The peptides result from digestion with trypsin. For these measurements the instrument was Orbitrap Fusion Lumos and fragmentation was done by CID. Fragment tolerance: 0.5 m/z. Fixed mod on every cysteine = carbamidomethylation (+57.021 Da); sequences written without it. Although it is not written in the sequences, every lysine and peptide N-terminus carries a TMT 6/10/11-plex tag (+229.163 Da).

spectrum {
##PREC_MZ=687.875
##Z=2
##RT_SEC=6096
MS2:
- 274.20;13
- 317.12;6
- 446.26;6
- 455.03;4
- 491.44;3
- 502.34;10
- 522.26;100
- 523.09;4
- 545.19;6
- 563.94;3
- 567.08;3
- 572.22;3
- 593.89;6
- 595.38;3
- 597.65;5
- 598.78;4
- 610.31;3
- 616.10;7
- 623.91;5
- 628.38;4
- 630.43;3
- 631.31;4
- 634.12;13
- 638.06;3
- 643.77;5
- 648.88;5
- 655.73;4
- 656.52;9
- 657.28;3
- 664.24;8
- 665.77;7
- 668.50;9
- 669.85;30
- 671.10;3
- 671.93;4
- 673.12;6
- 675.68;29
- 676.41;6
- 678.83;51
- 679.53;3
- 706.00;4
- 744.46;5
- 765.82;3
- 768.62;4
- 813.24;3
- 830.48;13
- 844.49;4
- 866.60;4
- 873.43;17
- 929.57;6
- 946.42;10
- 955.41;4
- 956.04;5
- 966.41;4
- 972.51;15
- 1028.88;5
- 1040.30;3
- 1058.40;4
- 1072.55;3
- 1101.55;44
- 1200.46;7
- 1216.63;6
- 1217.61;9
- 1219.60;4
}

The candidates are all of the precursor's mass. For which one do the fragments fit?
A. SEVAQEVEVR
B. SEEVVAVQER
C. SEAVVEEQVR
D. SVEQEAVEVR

A, that is, SEVAQEVEVR.

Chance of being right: 99%
Fragment assignments: y(2) = 274.20, y(4) = 502.34, y(5) = 631.31, y(7) = 830.48, y(8) = 929.57, y(9) = 1058.40, b(1) = 317.12, b(2) = 446.26, b(3) = 545.19, b(5) = 744.46, b(6) = 873.43, b(7) = 972.51, b(8) = 1101.55, b(7)-NH3 = 955.41, p-H2O²⁺ = 678.83